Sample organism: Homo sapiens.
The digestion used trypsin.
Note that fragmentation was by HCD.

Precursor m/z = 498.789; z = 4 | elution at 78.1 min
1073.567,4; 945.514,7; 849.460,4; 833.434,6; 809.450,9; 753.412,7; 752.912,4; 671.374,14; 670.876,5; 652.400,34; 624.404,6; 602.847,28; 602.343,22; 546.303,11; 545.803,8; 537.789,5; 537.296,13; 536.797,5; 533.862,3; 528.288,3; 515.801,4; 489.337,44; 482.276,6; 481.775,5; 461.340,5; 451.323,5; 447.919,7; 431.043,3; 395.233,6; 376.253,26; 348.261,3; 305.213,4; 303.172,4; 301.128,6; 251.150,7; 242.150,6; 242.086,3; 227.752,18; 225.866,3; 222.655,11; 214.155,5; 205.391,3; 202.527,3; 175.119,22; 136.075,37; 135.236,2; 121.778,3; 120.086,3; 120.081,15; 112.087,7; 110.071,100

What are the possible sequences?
{"[+304.2071]-AIYHLQLFEELRR": "99%"}

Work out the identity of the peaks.
110.07 is imm H, 112.09 is imm R-NH3, 120.08 is imm F, 136.08 is imm Y, 175.12 is y1, 214.16 is LQ-CO internal, 222.66 is y3++, 242.15 is LQ internal, 251.15 is HL internal, 301.13 is YH internal, 305.21 is tag ion, 348.26 is a1, 376.25 is b1, 395.23 is b4++, 461.34 is a2, 481.78 is y7++, 482.28 is y7++ M+1, 489.34 is b2, 515.80 is b6++, 536.80 is y8-H2O++, 537.30 is y8-NH3++, 545.80 is y8++, 602.34 is y9++, 602.85 is y9++ M+1, 624.40 is a3, 652.40 is b3, 670.88 is y10++, 849.46 is y6, 945.51 is y7-NH3, 1073.57 is y8-NH3

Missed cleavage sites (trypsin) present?
1, located after R12.

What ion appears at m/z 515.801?
The peak at m/z 515.801 is the ion b6++, which here means the first 6 residues (AIYHLQ), charge 2+.

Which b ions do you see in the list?
b1, b2, b3, b4 and b6.